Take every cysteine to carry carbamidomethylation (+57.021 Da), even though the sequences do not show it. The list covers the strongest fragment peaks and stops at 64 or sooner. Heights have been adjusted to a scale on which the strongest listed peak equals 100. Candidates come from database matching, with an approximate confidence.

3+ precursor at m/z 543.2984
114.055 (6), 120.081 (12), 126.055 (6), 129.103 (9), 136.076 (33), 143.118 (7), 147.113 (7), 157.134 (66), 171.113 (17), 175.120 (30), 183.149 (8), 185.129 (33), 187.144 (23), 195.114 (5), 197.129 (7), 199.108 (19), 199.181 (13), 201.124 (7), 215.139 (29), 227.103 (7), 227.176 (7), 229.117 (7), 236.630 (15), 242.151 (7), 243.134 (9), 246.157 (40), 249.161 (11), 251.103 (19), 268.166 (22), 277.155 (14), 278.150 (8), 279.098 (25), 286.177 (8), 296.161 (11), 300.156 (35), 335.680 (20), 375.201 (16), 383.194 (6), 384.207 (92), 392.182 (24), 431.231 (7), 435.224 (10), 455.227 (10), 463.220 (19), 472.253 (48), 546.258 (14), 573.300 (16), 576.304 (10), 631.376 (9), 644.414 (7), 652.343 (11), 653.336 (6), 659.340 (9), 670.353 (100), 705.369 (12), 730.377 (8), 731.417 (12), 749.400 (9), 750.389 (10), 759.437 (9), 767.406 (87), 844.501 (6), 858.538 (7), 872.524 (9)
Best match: ALDYLATLPPTPEAR 99%
Chemical formula: C74H118N18O23 | Theoretical neutral mass: 1626.8617 Da | Mass error: +7.1 ppm | Order not fixed by the main ion series: A1-L2, A6-L8
Peak identities: 136.076 Imm-Y, 157.134 a2+, 171.113 int. PT-CO, 175.120 y1+, 185.129 b2+, 187.144 int. TL-CO, 195.114 int. PP, 197.129 int. TL-H2O, 199.108 int. PT, 201.124 int. LD-CO, 215.139 int. TL, 227.103 int. PE, 229.117 int. LD, 236.630 y4++, 246.157 y2+, 249.161 int. YL-CO, 251.103 int. DY-CO, 268.166 int. LAT-H2O, 277.155 int. YL, 278.150 y5-H2O++, 279.098 int. DY, 286.177 int. LAT, 296.161 int. PPT, 300.156 b3+, 335.680 y6++, 375.201 y3+, 384.207 y7++, 392.182 int. LDY, 435.224 a4+, 455.227 y4-NH3+, 463.220 b4+, 472.253 y4+, 573.300 y5+, 576.304 b5+, 652.343 y6-H2O+, 670.353 y6+, 730.377 b7-H2O+, 749.400 y7-H2O+, 767.406 y7+

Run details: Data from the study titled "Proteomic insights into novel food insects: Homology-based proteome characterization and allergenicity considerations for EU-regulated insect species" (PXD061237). Recorded for this sample: material: dried whole insect powder. Proteins were subjected to digestion with trypsin. Spectrometer: Q Exactive HF.